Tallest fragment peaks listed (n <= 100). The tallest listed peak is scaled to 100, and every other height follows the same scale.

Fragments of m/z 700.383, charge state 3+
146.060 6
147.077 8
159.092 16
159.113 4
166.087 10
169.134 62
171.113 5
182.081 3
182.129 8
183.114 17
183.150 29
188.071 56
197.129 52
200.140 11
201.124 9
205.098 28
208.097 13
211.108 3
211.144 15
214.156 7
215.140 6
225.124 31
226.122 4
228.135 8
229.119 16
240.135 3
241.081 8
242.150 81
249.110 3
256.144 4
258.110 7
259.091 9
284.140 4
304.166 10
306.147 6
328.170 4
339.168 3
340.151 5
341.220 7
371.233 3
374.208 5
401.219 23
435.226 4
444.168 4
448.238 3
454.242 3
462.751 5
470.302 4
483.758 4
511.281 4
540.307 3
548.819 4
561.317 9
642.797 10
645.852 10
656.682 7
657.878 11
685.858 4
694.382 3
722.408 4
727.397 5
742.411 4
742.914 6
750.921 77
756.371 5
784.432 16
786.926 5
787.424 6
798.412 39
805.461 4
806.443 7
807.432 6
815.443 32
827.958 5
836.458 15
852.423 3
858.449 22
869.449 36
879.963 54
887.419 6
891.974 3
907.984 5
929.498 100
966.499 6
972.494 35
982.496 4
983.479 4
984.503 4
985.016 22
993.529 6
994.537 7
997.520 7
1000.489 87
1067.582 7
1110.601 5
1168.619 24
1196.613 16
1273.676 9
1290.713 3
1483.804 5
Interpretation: IQVEEPIYIRPAERVTW
Reliability: confident
PTMs: none
Molecular formula: C97H151N25O27
Calculated mass: 2098.1211 Da
Intensity explained: 49%
Cleavages seen: 10 of 16
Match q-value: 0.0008
Observed mass: 2098.127 Da
Ions assigned:
ion	m/z
y1	205.10
y2	306.15
y4	561.32
y7	858.45
y10^2	645.85
y12^2	750.92
y13^2	815.44
y14^2	879.96
y15^2	929.50
y16^2	993.53
b2	242.15
b3	341.22
y8-NH3	997.52
y9-NH3	1110.60
y10-NH3	1273.68
y12-NH3	1483.80
y12-NH3^2	742.41
y13-H2O^2	806.44
y16-NH3^2	985.02
b2-NH3	225.12
b9-H2O	1067.58
a2	214.16
p-H2O^3	694.38
VT-H2O internal	183.11
PI-CO internal	183.15
QV-CO internal	200.14
VT internal	201.12
VE-H2O internal	211.11
PI internal	211.14
QV internal	228.14
VE internal	229.12
EE-H2O internal	241.08
EE internal	259.09
PIY internal	374.21
RPAE internal	454.24
imm W	159.09
y12-NH3^2 isotope	742.91

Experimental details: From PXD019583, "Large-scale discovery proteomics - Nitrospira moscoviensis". Sample source (organism): Nitrospira moscoviensis. Deep discovery proteomics of the nitrite-oxidizing bacterium Nitrospira moscoviensis grown on nitrite in a membrane bioreactor, to confirm expression of a genome-scale metabolic model. A soluble/whole-cell protein digest was split into 8 high pH reversed-phase fractions, and a membrane protein fraction was digested with five protease schemes; each was injected in duplicate. Sample details: strain: M-1; genome: NZ_CP011801.1; material: cells; medium: NOB mineral salts medium with nitrite; setting: membrane bioreactor, steady state; extract: membrane protein fraction (DDM solubilised). Digest: chymotrypsin. The mass spectrometer was Q Exactive.